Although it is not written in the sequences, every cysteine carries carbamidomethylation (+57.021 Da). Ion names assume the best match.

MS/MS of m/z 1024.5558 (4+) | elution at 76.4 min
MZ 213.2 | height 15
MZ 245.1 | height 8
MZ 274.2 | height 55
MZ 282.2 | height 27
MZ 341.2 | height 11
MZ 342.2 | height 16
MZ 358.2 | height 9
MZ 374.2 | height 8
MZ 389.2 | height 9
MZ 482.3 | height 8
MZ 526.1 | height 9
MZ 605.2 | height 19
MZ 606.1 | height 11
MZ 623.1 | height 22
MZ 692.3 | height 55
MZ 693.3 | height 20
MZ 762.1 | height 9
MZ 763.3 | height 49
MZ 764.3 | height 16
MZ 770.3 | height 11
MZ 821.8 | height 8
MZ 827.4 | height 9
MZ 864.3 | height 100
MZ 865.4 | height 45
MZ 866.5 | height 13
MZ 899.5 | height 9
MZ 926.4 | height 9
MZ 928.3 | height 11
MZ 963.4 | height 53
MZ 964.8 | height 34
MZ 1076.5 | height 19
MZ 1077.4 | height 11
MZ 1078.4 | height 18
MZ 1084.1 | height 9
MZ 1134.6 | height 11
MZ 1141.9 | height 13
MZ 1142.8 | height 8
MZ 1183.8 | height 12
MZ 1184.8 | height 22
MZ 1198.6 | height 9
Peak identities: 274.2 y2 +VR, 389.2 y3 +D, 605.2 y5 +SE, 692.3 y6 +S, 763.3 y7 +A, 864.3 y8 +T, 963.4 y9 +V, 482.3 y9(2+), 1076.5 y10 +L, 213.2 b2 +LV, 926.4 b8, 899.5 b15(2+), 1134.6 b19(2+), 1183.8 b20(2+) +V, 282.2 a3, 693.3 y6 iso1, 764.3 y7 iso1, 865.4 y8 iso1, 1077.4 y10 iso1
ID: LVPLYVQLLKELEEEGVKWVQIDEPALVTASSEDVR (90%)
Chemical formula: C186H300N44O59
Calculated monoisotopic mass: 4094.1827 Da
Matched intensity: 67%
Bonds covered: 13 of 35
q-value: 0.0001
Organism: Bacillus subtilis
Precursor neutral mass: 4094.194 Da
Order not fixed by the main ion series: L1-V2, P3-L8, L9-E15, G16-W19, Q21-A26, S32-E33, V35-R36

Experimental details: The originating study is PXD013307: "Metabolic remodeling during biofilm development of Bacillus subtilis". Source organism: Bacillus subtilis subsp. subtilis NCIB 3610 = ATCC 6051 = DSM 10. Sample details: strain: NCIB 3610; material: pellicle biofilm cells; time: 28 h. Enzymatic digestion was performed using trypsin. The technique used to fragment the peptides was HCD. Expect fragment mass errors of up to 0.5 m/z.